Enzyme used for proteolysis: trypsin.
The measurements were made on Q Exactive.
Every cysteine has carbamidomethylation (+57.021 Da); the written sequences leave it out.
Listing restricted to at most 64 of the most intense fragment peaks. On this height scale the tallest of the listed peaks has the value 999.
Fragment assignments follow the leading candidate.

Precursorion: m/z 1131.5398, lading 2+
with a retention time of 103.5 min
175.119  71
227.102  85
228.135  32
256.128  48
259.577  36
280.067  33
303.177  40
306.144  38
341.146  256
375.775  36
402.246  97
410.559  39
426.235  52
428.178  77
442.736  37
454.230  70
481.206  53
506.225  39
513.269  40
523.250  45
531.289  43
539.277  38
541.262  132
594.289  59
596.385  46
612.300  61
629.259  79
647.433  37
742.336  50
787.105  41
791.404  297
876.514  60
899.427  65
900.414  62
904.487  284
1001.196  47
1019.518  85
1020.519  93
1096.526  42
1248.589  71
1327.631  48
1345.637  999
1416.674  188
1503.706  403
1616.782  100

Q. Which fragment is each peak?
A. y1 +R = 175.119, y2 +Q = 303.177, y3 +V = 402.246, y4 +E = 531.289, y6 +PY = 791.404, y7 +L = 904.487, y8 +D = 1019.518, y11 +GGD = 1248.589, y12 +P = 1345.637, y13 +A = 1416.674, y14 +S = 1503.706, y15 +L = 1616.782, b3 +AFS = 306.144, y12-H2O = 1327.631, b6-NH3 = 629.259, b7-NH3 = 742.336, b9-H2O = 899.427, b9-NH3 = 900.414, internal-PE = 227.102, internal-NL = 228.135, internal-SAP = 256.128, internal-PEN = 341.146, internal-SPEN = 428.178, internal-PENL = 454.230, internal-PENLS = 541.262, internal-PENLSA = 612.300, y8 isotope = 1020.519

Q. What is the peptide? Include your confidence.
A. AFSPENLSAPGGDDLPYEVQR
Estimated probability: 99%